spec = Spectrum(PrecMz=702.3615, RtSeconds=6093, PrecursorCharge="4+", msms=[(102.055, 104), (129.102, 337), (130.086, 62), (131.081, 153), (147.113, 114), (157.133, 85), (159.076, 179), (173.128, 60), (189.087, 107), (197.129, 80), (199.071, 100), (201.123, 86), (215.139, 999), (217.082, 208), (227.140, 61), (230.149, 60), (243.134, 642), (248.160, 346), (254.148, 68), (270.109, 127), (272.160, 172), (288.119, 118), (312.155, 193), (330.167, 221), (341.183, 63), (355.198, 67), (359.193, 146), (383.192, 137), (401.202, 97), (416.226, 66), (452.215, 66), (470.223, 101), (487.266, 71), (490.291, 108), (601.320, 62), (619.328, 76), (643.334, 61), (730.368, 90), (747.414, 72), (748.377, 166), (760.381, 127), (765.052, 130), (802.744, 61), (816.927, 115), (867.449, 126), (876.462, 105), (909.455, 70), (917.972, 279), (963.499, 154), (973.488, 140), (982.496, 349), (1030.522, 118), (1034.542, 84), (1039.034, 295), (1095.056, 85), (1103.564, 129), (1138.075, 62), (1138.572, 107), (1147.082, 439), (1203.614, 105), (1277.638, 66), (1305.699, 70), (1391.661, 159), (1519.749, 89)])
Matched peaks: y1 +K at 147.11, y2 +T at 248.16, y4 +LE at 490.29, y5 +E at 619.33, y6 +E at 748.38, y7 +K at 876.46, y8 +S at 963.50, y9 +A at 1034.54, y11 +EN at 1277.64, y12 +N at 1391.66, y13 +K at 1519.75, y13 2+ at 760.38, y14 2+ +L at 816.93, y15 2+ +T at 867.45, y16 2+ +T at 917.97, y17 2+ +E at 982.50, y18 2+ +L at 1039.03, y19 2+ +E at 1103.56, y20 2+ +S at 1147.08, y20 3+ at 765.05, y21 2+ +L at 1203.61, y21 3+ at 802.74, b2 +IE at 243.13, b3 +S at 330.17, b4 +A at 401.20, b6 +LS at 601.32, b7 +E at 730.37, y1-H2O at 129.10, y1-NH3 at 130.09, y2-H2O at 230.15, y3-H2O at 359.19, y16-NH3 2+ at 909.46, y17-H2O 2+ at 973.49, y18-NH3 2+ at 1030.52, y19-NH3 2+ at 1095.06, y20-H2O 2+ at 1138.08, y20-NH3 2+ at 1138.57, b3-H2O at 312.16, b4-H2O at 383.19, a2 at 215.14, internal SA-CO at 131.08, internal SA at 159.08, internal LS-CO at 173.13, internal ES-CO at 189.09, internal ES-H2O at 199.07, internal LS at 201.12, internal ES at 217.08, internal SAL-H2O at 254.15, internal ESA-H2O at 270.11, internal SAL at 272.16, internal ESA at 288.12, Imm-E at 102.06
Proposed sequence: IESALSELETTLKNENASKEELETK
Chance of being right: 0.99
Formula: C118H200N30O48 | Monoisotopic mass: 2805.4131 Da | Precursor mass error: +1.3 ppm | Intensity explained: 91% | Cleavages seen: 21 of 24 | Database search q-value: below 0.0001 | Source protein: Chaperone protein DnaK (dnaK, A0AAI8MM49) | Protein's organism: Helicobacter cinaedi

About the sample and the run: The sample material stems from Helicobacter cinaedi CCUG 18818 = ATCC BAA-847. Sample conditions: strain: ATCC BAA-847. The proteins had been digested by trypsin. Spectrometer: Q Exactive HF.